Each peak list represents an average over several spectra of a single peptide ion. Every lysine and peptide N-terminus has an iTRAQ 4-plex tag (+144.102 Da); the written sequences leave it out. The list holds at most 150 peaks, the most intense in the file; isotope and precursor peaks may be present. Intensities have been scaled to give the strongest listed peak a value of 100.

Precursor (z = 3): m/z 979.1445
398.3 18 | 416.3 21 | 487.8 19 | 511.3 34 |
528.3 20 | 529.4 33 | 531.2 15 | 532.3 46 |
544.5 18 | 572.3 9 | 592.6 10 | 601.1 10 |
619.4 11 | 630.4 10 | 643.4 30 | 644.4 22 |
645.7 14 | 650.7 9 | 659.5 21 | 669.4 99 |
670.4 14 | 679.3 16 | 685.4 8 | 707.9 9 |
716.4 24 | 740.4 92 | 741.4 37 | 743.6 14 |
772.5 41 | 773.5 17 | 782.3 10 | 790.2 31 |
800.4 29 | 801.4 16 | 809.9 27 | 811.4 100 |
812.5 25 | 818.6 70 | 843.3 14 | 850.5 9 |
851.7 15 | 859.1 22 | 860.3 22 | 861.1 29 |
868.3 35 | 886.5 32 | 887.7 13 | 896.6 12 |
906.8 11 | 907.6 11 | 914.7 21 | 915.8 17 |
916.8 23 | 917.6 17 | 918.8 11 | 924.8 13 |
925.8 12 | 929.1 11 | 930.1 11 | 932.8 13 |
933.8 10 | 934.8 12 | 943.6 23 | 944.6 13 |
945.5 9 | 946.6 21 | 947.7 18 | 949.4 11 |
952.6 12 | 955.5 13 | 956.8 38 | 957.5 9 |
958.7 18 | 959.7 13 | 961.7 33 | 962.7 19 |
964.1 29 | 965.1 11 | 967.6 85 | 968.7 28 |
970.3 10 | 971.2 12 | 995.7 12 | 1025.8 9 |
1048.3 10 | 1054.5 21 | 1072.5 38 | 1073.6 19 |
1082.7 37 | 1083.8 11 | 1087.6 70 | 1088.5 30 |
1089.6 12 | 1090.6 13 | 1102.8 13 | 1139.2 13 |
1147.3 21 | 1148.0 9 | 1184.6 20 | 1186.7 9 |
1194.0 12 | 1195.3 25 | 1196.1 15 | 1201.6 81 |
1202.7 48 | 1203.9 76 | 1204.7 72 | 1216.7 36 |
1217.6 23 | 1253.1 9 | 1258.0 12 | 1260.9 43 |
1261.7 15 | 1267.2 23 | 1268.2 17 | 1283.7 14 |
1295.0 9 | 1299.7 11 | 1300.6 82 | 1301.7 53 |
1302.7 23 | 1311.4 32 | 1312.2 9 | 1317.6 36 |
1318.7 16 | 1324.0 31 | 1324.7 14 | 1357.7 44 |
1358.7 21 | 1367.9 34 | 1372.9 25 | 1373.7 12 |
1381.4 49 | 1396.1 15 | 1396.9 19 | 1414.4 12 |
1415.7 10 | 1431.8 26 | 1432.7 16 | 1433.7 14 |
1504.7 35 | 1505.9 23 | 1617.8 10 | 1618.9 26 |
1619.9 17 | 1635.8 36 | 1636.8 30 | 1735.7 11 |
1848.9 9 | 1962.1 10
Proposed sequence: GITINENGEEVGFNTEIYAAHEIDR - high, 99%
Modified residues: only the fixed ones
Molecular formula: C124[13C]3H195N34[15N]O45
Calculated mass: 2934.4117 Da
Share of listed intensity explained: 55%
Backbone bonds with an ion: 24 of 24
Species: Arabidopsis thaliana
Residues whose order the peaks leave open: none
Marked peaks: b3-H2O 398.3, b3 416.3, y8++ 487.8, b4 529.4, y4 532.3, y9++ 544.5, b5 643.4, y5 669.4, y5 13C 670.4, b12++ 679.3, y12++ 716.4, y6 740.4, y6 13C 741.4, b6 772.5, b6 13C 773.5, y13++ 790.2, y7 811.4, y7 13C 812.5, y14++ 818.6, y15++ 868.3, b7 886.5, b7 13C 887.7, b8 943.6, b8 13C 944.6, b9 1072.5, b9 13C 1073.6, y19++ 1082.7, y9 1087.6, y9 13C 1088.5, y20++ 1147.3, b10-NH3 1184.6, b10 1201.6, y21++ 1203.9, y10 1216.7, y10 13C 1217.6, y22++ 1260.9, b22++ 1267.2, y11-H2O 1299.7, b11 1300.6, b11 13C 1301.7, y23++ 1311.4, y11 1317.6, y11 13C 1318.7, b23++ 1324.0, b12 1357.7, b12 13C 1358.7, y24++ 1367.9, b24++ 1381.4, y12 1431.8, y12 13C 1432.7, b13 1504.7, b13 13C 1505.9, y14 1635.8, y14 13C 1636.8, b16 1848.9

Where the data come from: The sample material stems from Arabidopsis thaliana. Note that fragmentation was by CID. MS2 resolution: low (0.5 m/z tolerance).